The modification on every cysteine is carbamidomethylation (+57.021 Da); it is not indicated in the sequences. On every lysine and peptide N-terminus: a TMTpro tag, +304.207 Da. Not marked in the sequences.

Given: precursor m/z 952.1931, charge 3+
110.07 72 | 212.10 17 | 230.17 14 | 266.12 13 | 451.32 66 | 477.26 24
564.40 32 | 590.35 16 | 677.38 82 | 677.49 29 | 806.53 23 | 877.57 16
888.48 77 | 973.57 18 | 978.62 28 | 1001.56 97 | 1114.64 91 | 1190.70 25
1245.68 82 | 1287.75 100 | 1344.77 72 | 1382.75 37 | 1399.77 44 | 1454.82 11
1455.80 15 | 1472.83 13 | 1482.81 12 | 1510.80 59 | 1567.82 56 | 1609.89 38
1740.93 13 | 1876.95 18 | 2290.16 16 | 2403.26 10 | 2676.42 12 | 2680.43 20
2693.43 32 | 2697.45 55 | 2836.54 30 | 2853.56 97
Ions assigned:
ion	m/z
y1	451.32
y2	564.40
y3	677.49
y4	806.53
y5	877.57
y6	978.62
y8	1190.70
y9	1287.75
y10	1344.77
y11	1472.83
y12	1609.89
y13	1740.93
b2	477.26
b3	590.35
b4	677.38
b6	888.48
b7	1001.56
b8	1114.64
b9	1245.68
b10	1382.75
b11	1510.80
b12	1567.82
b15	1876.95
y11-H2O	1454.82
y11-NH3	1455.80
a7	973.57
a11	1482.81
int. PN	212.10
int. HQ	266.12
H immonium	110.07
Likeliest peptide: GN(deam)LSPNLLMHQGPPDTAELIK
Estimated confidence: 0.98
Other candidates: none
Modifications: deamidation on N2 | Matched intensity: 79% | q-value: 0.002 | Taxon: Rattus norvegicus | Precursor neutral mass: 2853.557 Da | Order taken from the database: G1-N2, P5-N6, P14-D15

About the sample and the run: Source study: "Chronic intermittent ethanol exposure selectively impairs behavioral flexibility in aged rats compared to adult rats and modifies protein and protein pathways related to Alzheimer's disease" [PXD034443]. Species: Rattus norvegicus. Experimental condition: material: hippocampus; time: young adult (8 weeks old at start); tmt mix: ethanol gavage and water gavage rats; fraction: 2. The proteins underwent trypsin digestion. The peptides were measured on Q Exactive HF.